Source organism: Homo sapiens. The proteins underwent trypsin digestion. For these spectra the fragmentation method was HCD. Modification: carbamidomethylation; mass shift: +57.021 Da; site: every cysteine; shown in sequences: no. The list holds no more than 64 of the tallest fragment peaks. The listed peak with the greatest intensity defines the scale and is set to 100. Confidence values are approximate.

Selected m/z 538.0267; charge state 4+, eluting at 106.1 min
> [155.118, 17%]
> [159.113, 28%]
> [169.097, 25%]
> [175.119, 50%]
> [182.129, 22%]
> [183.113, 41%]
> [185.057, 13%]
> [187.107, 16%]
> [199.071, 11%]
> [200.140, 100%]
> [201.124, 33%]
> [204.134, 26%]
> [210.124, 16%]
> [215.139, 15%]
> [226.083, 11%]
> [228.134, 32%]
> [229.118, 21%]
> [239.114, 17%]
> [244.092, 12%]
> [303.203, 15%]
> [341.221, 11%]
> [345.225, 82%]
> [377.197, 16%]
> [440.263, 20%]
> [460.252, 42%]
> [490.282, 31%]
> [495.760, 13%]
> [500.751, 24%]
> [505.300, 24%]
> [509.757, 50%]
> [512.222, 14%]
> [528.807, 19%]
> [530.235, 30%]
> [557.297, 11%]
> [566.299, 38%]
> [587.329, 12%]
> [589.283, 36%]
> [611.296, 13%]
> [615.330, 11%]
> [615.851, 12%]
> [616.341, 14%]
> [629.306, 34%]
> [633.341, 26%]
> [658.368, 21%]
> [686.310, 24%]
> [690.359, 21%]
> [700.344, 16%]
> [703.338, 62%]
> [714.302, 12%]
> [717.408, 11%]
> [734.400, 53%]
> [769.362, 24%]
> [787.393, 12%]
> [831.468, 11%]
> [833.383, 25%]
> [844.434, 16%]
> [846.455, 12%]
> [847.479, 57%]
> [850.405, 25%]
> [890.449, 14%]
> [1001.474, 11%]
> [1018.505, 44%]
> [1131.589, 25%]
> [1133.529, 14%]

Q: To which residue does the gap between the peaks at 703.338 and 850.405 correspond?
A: It works out to 147.067, which fits phenylalanine (F) (residue mass 147.068).

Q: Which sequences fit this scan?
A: ELHRAPEGQLPAFNEDGLR - near certain, 99%

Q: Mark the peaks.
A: y1 = 175.119 | y3 = 345.225 | y4 = 460.252 | y6 = 703.338 | y7 = 850.405 | b8 = 890.449 | b9 = 1018.505 | b9(2+) = 509.757 | b10 = 1131.589 | b10(2+) = 566.299 | y6-NH3 = 686.310 | y7-NH3 = 833.383 | b9-NH3 = 1001.474 | b9-H2O(2+) = 500.751 | b10-H2O(2+) = 557.297 | a2 = 215.139

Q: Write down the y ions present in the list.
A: y1, y3, y4, y6 and y7.

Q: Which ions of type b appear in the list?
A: b8, b9 and b10.

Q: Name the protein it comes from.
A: DNA replication complex GINS protein PSF1 (GINS1, Q14691), residues 12 to 30.